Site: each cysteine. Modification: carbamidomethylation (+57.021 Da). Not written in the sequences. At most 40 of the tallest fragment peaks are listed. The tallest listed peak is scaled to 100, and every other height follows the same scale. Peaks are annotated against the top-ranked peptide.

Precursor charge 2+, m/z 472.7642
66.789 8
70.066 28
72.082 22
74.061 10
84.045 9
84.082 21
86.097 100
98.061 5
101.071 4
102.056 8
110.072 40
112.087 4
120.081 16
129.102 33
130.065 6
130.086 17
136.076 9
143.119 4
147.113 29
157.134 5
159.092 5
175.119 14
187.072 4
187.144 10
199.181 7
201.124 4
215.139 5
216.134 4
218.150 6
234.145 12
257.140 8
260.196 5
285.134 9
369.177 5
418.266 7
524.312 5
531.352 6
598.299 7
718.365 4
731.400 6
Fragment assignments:
y1	147.113
y2	234.145
y4	418.266
y5	531.352
b2	285.134
b5	598.299
y1-H2O	129.102
y1-NH3	130.086
y2-H2O	216.134
y4-NH3++	201.124
a2	257.140
E-H2O immonium	84.045
K-NH3 immonium	84.082
L/I immonium	86.097
E immonium	102.056
H immonium	110.072
F immonium	120.081
Candidate peptides:
#1 HFELALSK - 99%
Chemical formula: C44H69N11O12 | Calculated monoisotopic mass: 943.5127 Da | Intensity explained: 65% | Bonds covered: 6 of 7 | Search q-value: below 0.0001 | Species: Myxococcus xanthus | Order taken from the database: H1-F2

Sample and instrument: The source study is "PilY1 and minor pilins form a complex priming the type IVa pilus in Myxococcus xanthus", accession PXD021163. Sample organism: Myxococcus xanthus DK 1622. The sample: strain: DK1622 derivative. Cleavage enzyme: trypsin. The instrument used was Q Exactive.